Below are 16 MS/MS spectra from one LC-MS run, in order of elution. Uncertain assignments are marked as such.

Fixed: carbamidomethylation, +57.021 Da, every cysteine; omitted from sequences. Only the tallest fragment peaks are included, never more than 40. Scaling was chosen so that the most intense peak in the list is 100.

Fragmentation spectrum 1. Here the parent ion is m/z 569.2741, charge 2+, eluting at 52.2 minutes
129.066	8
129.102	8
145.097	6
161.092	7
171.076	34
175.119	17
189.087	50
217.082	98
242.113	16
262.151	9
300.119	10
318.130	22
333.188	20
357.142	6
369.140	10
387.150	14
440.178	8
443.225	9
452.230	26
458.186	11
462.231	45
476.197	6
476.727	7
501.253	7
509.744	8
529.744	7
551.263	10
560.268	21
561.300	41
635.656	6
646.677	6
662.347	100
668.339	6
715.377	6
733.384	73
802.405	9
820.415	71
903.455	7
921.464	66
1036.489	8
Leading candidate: TDTSATVEASR (99%)
Precursor error: +2.4 ppm | Intensity explained: 82% | Observed mass: 1136.534 Da
Peaks accounted for: 175.119 y1, 189.087 a2, 217.082 b2, 262.151 y2, 300.119 b3-H2O, 318.130 b3, 333.188 y3, 387.150 b4-H2O, 452.230 y9-H2O(2+), 458.186 b5-H2O, 462.231 y4, 476.197 b5, 509.744 y10-H2O(2+), 560.268 prec-H2O(2+), 561.300 y5, 662.347 y6, 715.377 y7-H2O, 733.384 y7, 802.405 y8-H2O, 820.415 y8, 903.455 y9-H2O, 921.464 y9, 1036.489 y10

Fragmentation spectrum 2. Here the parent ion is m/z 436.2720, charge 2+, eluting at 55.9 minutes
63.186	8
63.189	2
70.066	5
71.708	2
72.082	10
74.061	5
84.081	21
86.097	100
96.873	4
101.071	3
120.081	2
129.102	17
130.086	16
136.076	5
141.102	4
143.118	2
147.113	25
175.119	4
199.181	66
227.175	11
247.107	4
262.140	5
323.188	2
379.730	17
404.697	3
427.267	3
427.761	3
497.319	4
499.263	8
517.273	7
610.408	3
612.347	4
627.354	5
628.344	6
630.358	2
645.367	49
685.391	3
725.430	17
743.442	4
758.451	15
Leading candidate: LINRLDK (99%)
Precursor error: +0.9 ppm | Intensity explained: 83% | Observed mass: 870.529 Da
Peaks accounted for: 84.081 immonium K-NH3, 86.097 immonium L/I, 129.102 y1-H2O, 130.086 y1-NH3, 147.113 y1, 199.181 a2, 227.175 b2, 262.140 y2, 323.188 y5(2+), 379.730 y6(2+), 427.267 prec-H2O(2+), 427.761 prec-NH3(2+), 497.319 b4, 499.263 internal NRLD, 610.408 b5, 627.354 y5-H2O, 628.344 y5-NH3, 645.367 y5, 725.430 b6, 758.451 y6

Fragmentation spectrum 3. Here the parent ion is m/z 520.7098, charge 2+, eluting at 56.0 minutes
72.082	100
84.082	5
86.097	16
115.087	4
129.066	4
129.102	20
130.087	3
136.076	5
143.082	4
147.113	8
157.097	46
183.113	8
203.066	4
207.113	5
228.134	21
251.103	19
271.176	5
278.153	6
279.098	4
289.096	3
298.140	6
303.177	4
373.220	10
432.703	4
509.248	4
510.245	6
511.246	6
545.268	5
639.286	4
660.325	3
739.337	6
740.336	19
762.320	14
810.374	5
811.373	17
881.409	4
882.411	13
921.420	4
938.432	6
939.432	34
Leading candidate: DYGCGDPTR (90%)
Precursor error: +2.1 ppm | Intensity explained: 12% | Observed mass: 1039.405 Da
Peaks accounted for: 136.076 immonium Y, 251.103 a2, 279.098 b2, 373.220 y3, 545.268 y5, 762.320 y7

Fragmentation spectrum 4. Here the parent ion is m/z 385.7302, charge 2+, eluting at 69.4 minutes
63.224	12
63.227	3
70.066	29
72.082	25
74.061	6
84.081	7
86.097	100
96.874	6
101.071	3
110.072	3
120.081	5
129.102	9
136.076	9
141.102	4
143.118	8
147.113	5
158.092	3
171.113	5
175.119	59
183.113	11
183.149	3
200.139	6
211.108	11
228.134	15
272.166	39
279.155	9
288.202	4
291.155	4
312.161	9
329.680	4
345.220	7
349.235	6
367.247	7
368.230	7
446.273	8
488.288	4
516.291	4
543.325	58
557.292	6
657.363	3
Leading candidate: INPTGLR (99%)
Precursor error: +1.6 ppm | Intensity explained: 68% | Observed mass: 769.446 Da
Peaks accounted for: 70.066 immonium P, 74.061 immonium T, 86.097 immonium L/I, 143.118 internal GL-CO, 158.092 y1-NH3, 171.113 internal GL, 175.119 y1, 200.139 a2, 211.108 b2-NH3, 228.134 b2, 272.166 y5(2+), 288.202 y2, 345.220 y3, 446.273 y4, 543.325 y5, 657.363 y6

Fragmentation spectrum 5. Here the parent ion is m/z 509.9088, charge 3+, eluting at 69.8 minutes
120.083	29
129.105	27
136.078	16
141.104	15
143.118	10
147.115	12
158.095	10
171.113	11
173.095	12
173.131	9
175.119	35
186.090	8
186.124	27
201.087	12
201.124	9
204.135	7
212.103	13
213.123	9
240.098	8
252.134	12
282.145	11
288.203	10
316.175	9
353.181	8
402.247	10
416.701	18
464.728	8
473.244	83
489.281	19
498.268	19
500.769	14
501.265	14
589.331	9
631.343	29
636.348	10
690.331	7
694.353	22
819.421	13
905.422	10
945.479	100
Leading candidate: VAEPNAM[Oxidation]ATEPPER (60%)
Observed mass: 1526.705 Da
Peaks accounted for: 143.118 a2, 158.095 y1-NH3, 171.113 b2, 175.119 y1, 282.145 b3-H2O, 498.268 y4

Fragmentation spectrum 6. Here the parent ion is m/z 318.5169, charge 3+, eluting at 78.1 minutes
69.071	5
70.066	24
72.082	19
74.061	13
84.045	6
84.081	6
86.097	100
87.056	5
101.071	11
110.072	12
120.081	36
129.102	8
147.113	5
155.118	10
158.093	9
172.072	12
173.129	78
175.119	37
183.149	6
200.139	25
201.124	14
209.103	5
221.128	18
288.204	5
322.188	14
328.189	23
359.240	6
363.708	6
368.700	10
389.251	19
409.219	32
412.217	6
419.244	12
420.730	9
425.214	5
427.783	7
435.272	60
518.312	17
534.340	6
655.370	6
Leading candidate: INAHVLMR (99%)
Precursor error: +1.3 ppm | Intensity explained: 40% | Observed mass: 952.529 Da
Peaks accounted for: 72.082 immonium V, 86.097 immonium L/I, 87.056 immonium N, 110.072 immonium H, 158.093 y1-NH3, 175.119 y1, 200.139 a2, 328.189 y5(2+), 363.708 y6(2+), 412.217 y7-NH3(2+), 419.244 y3, 420.730 y7(2+), 518.312 y4, 655.370 y5

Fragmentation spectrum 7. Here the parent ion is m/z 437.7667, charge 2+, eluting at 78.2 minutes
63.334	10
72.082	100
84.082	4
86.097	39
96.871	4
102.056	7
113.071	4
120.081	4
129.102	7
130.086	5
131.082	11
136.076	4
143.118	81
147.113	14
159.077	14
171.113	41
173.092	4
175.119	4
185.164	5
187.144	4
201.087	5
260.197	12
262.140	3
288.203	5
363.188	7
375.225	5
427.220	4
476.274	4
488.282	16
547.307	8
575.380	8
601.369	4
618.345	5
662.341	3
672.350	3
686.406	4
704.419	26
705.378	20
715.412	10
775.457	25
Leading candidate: VAETTLIK (99%)
Precursor error: +2.0 ppm | Intensity explained: 70% | Observed mass: 873.519 Da
Peaks accounted for: 72.082 immonium V, 84.082 immonium K-NH3, 86.097 immonium L/I, 102.056 immonium E, 129.102 y1-H2O, 130.086 y1-NH3, 143.118 a2, 147.113 y1, 171.113 b2, 173.092 internal AE-CO, 201.087 internal AE, 260.197 y2, 575.380 y5, 686.406 y6-H2O, 704.419 y6, 775.457 y7
Likely co-fragmented peptide: GLSAAITDK, charge 2, m/z 438.25; its peaks: 262.140 y2, 363.188 y3, 476.274 y4, 547.307 y5, 618.345 y6, 705.378 y7

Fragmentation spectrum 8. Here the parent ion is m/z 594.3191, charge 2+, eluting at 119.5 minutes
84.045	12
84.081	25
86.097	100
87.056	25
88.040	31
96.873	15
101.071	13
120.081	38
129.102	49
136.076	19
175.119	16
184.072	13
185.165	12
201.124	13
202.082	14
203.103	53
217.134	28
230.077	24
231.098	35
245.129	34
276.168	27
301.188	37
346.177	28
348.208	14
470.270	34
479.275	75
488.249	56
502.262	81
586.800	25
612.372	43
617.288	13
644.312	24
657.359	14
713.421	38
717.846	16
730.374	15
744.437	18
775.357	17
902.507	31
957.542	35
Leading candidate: TEPFTPLTPGK (90%)
Precursor error: +0.2 ppm | Intensity explained: 57% | Observed mass: 1186.624 Da
Peaks accounted for: 84.045 immonium E-H2O, 84.081 immonium K-NH3, 86.097 immonium L/I, 120.081 immonium F, 129.102 y1-H2O, 203.103 a2, 217.134 internal PF-CO, 231.098 b2, 245.129 internal PF, 301.188 y3, 346.177 internal PFT, 348.208 y7-H2O(2+), 470.270 y9-H2O(2+), 479.275 y9(2+), 612.372 y6, 657.359 internal PFTPLT, 713.421 y7, 957.542 y9

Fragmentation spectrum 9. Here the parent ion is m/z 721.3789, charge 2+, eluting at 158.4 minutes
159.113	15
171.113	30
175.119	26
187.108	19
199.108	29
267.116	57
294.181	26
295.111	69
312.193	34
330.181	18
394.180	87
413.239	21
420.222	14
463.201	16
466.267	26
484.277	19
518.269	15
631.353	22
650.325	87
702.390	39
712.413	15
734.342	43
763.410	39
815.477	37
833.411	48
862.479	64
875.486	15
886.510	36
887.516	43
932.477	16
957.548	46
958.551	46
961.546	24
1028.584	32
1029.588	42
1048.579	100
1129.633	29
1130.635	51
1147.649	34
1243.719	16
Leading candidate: M[Oxidation]FVSVVIPTYNR (99%)
Precursor error: -0.2 ppm | Intensity explained: 56% | Observed mass: 1440.743 Da
Peaks accounted for: 159.113 internal VS-CO, 171.113 internal PT-CO, 175.119 y1, 187.108 internal VS, 199.108 internal PT, 267.116 a2, 294.181 internal IPT-H2O, 295.111 b2, 312.193 internal IPT, 330.181 b3-CH4SO, 394.180 b3, 463.201 b4-H2O, 650.325 y5, 763.410 y6, 862.479 y7, 961.546 y8, 1048.579 y9, 1129.633 y10-H2O, 1147.649 y10

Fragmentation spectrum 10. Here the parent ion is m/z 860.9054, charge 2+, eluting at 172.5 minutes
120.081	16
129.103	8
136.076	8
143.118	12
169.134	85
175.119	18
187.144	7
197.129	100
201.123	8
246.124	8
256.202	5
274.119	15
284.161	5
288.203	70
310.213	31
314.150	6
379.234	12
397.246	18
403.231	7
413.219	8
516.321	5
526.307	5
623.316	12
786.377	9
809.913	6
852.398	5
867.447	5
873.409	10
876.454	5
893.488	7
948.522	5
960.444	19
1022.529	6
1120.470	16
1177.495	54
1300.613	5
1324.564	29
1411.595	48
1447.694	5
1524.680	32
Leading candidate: PVLSFGCSSYGYDLR (90%)
Precursor error: +2.1 ppm | Intensity explained: 83% | Observed mass: 1719.796 Da
Peaks accounted for: 120.081 immonium F, 136.076 immonium Y, 169.134 a2, 175.119 y1, 197.129 b2, 201.123 internal LS, 288.203 y2, 310.213 b3, 379.234 b4-H2O, 397.246 b4, 403.231 y3, 526.307 b5-H2O, 623.316 y5, 786.377 y6, 852.398 prec-NH3(2+), 873.409 y7, 960.444 y8, 1120.470 y9, 1177.495 y10, 1324.564 y11, 1411.595 y12, 1524.680 y13

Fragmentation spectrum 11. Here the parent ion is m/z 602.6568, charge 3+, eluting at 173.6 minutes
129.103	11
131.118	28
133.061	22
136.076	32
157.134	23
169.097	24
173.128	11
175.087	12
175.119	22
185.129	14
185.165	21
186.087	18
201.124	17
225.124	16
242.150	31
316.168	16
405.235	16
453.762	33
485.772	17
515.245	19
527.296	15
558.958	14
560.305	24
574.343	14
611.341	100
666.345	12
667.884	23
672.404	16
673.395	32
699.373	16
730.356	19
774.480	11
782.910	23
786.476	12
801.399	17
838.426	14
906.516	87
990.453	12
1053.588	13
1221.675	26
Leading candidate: LQDDLPAFPHALALER (99%)
Precursor error: +0.8 ppm | Intensity explained: 57% | Observed mass: 1804.949 Da
Peaks accounted for: 157.134 internal AL-CO, 169.097 internal PA, 175.119 y1, 185.129 internal AL, 225.124 b2-NH3, 242.150 b2, 316.168 internal PAF, 405.235 y7(2+), 453.762 y8(2+), 527.296 y9(2+), 611.341 y11(2+), 667.884 y12(2+), 672.404 y6, 782.910 y14(2+), 838.426 y15-NH3(2+), 906.516 y8, 1053.588 y9, 1221.675 y11

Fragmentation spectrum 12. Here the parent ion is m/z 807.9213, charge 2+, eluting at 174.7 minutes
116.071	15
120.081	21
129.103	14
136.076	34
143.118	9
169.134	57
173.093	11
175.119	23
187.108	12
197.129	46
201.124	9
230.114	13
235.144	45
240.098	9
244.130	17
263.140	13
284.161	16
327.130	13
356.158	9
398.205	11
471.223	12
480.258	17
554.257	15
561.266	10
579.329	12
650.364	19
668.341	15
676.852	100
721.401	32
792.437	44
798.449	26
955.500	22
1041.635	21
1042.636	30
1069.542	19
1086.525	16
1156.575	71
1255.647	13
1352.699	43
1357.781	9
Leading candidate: YVPVSNYAAAVSAFR (99%)
Precursor error: +4.9 ppm | Intensity explained: 74% | Observed mass: 1613.828 Da
Peaks accounted for: 120.081 immonium F, 136.076 immonium Y, 169.134 internal VP-CO, 175.119 y1, 187.108 internal VS, 197.129 internal VP, 235.144 a2, 263.140 b2, 284.161 internal PVS, 398.205 internal PVSN, 480.258 y4, 561.266 internal PVSNY, 579.329 y5, 650.364 y6, 668.341 y13-NH3(2+), 676.852 y13(2+), 721.401 y7, 792.437 y8, 955.500 y9, 1069.542 y10, 1156.575 y11, 1255.647 y12, 1352.699 y13

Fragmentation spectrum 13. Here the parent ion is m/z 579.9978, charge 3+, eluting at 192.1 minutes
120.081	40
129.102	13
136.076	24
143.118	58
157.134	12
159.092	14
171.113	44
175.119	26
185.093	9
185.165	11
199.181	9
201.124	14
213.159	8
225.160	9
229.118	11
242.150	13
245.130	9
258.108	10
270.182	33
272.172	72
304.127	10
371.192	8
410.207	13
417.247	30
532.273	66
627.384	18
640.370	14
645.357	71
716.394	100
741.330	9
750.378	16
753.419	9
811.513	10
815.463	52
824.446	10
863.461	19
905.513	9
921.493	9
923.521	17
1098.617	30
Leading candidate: GIVLQEPSVVALDLER (99%)
Precursor error: +2.5 ppm | Intensity explained: 67% | Observed mass: 1736.972 Da
Peaks accounted for: 143.118 a2, 171.113 b2, 175.119 y1, 185.093 internal PS, 185.165 internal IV-CO, 201.124 internal LD-CO, 213.159 internal IV, 229.118 internal LD, 242.150 internal LQ, 258.108 internal QE, 270.182 b3, 371.192 internal LQE, 417.247 y3, 532.273 y4, 640.370 b6, 645.357 y5, 716.394 y6, 815.463 y7, 824.446 b8, 905.513 b9-H2O, 923.521 b9, 1098.617 y10

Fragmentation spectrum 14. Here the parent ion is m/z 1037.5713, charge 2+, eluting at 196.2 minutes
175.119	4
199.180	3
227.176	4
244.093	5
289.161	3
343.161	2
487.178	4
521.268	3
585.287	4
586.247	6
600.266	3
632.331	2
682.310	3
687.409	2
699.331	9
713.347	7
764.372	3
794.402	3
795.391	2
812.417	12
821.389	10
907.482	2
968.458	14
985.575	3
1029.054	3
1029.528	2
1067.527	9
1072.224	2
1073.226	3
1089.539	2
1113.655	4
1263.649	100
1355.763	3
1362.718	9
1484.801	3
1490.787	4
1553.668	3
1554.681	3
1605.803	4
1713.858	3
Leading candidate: FLNSKEELQGQIATLLGGR (90%)
Precursor error: +3.0 ppm | Intensity explained: 11% | Observed mass: 2073.128 Da
Peaks accounted for: 175.119 y1, 289.161 y3, 687.409 y7, 907.482 y17(2+), 985.575 y10, 1029.054 prec-NH3(2+), 1089.539 b9, 1113.655 y11, 1355.763 y13, 1484.801 y14
Likely co-fragmented peptide: LIDQDQVPVVFGGWTSASR, charge 2, m/z 1038.03; its peaks: 227.176 b2, 521.268 y5, 585.287 b5, 713.347 b6, 812.417 b7, 821.389 y8, 968.458 y9, 1067.527 y10, 1263.649 y12, 1362.718 y13, 1605.803 y15

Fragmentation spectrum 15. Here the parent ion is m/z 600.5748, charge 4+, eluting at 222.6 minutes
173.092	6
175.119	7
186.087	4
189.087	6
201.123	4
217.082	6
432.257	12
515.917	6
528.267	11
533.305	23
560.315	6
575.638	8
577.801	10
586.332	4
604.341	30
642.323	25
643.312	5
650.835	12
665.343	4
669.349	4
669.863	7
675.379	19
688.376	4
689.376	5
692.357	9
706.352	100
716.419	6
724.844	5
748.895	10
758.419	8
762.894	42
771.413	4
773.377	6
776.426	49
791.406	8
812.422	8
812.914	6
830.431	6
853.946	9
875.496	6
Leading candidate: FRDLAISHDVEQIVTAATSAVR (99%)
Precursor error: +4.0 ppm | Intensity explained: 76% | Observed mass: 2398.270 Da
Peaks accounted for: 173.092 internal TA, 175.119 y1, 189.087 internal TS, 201.123 internal IS, 432.257 y4, 528.267 b9(2+), 533.305 y5, 575.638 b15(3+), 577.801 b10(2+), 586.332 y6-H2O, 604.341 y6, 642.323 b11(2+), 675.379 y7, 706.352 b12(2+), 758.419 y8-H2O, 762.894 b13(2+), 776.426 y8, 812.422 b14(2+), 853.946 b15-H2O(2+), 875.496 y9

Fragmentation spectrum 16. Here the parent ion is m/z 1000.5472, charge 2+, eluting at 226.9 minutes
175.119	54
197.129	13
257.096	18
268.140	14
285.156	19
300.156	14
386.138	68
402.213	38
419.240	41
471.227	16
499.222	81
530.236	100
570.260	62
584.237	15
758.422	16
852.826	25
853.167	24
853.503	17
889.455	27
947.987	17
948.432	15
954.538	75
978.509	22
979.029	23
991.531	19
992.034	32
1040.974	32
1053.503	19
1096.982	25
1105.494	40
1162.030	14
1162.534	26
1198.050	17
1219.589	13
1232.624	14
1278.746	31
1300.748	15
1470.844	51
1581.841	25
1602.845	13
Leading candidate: [Gln->pyro-Glu]-QRFDAVQQGLTALGIPFR (90%)
Precursor error: +7.9 ppm | Intensity explained: 32% | Observed mass: 1999.080 Da
Peaks accounted for: 175.119 y1, 268.140 b2, 402.213 y3-NH3, 419.240 y3, 530.236 b4, 991.531 prec-H2O(2+), 992.034 prec-NH3(2+), 1300.748 y12, 1470.844 y14, 1581.841 b15

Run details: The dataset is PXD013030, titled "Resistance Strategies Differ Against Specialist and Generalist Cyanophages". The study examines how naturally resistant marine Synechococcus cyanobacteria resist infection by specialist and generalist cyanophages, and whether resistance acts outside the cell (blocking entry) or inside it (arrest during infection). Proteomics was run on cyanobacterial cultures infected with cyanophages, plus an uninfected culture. Recorded for this sample: organism: Synechococcus; treatment: cyanophage infection. Proteolysis: trypsin. Setup: Q Exactive, HCD.